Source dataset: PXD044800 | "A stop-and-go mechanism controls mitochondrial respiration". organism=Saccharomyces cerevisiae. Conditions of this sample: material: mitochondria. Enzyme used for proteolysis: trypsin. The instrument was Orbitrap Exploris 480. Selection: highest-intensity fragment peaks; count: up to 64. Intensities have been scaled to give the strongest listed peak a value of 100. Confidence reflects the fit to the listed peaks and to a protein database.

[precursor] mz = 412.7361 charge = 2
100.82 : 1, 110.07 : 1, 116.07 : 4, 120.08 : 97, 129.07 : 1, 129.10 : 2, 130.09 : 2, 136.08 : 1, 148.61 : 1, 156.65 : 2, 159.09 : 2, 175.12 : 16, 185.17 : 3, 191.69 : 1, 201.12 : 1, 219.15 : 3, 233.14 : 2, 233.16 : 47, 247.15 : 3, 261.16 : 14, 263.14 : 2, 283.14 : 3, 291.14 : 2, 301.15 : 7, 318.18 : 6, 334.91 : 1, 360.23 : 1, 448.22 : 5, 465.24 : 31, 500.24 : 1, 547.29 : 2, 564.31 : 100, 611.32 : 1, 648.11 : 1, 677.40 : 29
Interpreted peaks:
261.16,y2 +NK
318.18,y3 +G
677.40,y6 +FLV
564.31,b5
129.10,y1-H2O
130.09,y1-NH3
301.15,y3-NH3
360.23,int(FLV)
120.08,immonium F
Best match: FFLVGNK (possible); alternatively FLFVGNK (unlikely)
The order of two neighbouring residues is in doubt.